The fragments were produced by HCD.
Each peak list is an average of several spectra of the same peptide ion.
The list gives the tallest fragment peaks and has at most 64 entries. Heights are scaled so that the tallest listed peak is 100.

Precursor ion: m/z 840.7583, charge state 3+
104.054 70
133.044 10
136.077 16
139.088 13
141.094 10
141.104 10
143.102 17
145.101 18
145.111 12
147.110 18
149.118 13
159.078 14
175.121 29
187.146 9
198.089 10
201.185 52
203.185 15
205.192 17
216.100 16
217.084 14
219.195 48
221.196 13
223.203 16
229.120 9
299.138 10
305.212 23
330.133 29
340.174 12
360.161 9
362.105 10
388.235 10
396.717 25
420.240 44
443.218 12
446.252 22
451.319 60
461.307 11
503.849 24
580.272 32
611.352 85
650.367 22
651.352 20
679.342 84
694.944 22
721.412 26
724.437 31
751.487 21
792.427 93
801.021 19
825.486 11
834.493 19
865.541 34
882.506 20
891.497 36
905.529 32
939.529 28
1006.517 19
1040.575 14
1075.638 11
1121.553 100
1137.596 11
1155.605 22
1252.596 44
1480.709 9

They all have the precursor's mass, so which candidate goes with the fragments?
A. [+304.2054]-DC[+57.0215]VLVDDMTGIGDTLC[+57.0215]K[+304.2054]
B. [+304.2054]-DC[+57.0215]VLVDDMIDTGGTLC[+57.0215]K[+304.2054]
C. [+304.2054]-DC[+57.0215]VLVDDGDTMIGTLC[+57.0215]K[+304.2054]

B ([+304.2054]-DC[+57.0215]VLVDDMIDTGGTLC[+57.0215]K[+304.2054]). The number of matched b and y ions is 12 for A, 17 for B and 12 for C.

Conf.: confident
Fragment assignments:
* 451.32 = y1
* 611.35 = y2
* 724.44 = y3
* 825.49 = y4
* 882.51 = y5
* 939.53 = y6
* 1040.58 = y7
* 1155.61 = y8
* 420.24 = b1
* 580.27 = b2
* 679.34 = b3
* 792.43 = b4
* 891.50 = b5
* 1006.52 = b6
* 1121.55 = b7
* 1252.60 = b8
* 1480.71 = b10
* 1137.60 = y8-H2O
* 651.35 = a3
* 159.08 = internal-TG
* 198.09 = internal-TGG-H2O
* 216.10 = internal-TGG
* 217.08 = internal-DT
* 229.12 = internal-ID
* 330.13 = internal-VDD
* 360.16 = internal-DMI
* 362.11 = internal-DDM
* 443.22 = internal-LVDD
* 104.05 = immonium M
* 133.04 = immonium C(cam)
* 305.21 = cleaved tag